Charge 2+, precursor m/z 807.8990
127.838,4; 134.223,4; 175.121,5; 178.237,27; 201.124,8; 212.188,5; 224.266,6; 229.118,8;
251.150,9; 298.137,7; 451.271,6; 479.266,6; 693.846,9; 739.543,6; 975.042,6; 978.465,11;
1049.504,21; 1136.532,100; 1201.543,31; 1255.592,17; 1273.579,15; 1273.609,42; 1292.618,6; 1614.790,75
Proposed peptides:
1. VELHSAC[+57.0215]QTISVDR (prob. 0.90)
Mods: carbamidomethylation on C7
Molecular formula: C66H111N21O24S
Theoretical neutral mass: 1613.7832 Da
Precursor mass error: +0.2 ppm
Matched intensity: 71%
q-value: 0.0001
Observed mass: 1613.783 Da
Annotation:
ion	m/z
y(1)	175.121
y(8)	978.465
y(9)	1049.504
y(10)	1136.532
y(11)	1273.609
y(12) 2+	693.846
b(2)	229.118
b(4)	479.266
y(11)-H2O	1255.592
a(2)	201.124
parent	1614.790
int LH	251.150

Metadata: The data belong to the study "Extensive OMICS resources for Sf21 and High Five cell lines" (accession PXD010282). The study covers Spodoptera frugiperda and Trichoplusia ni. Sample conditions: strain: High Five; material: cells; extract: tryptic peptides, high pH reversed-phase prefractionated; method: MaxQuant Andromeda peak list, HCD FTMS. Protease used: trypsin. Peaks come from MaxQuant's processed lists, in which most multiply charged fragments are given as 1+.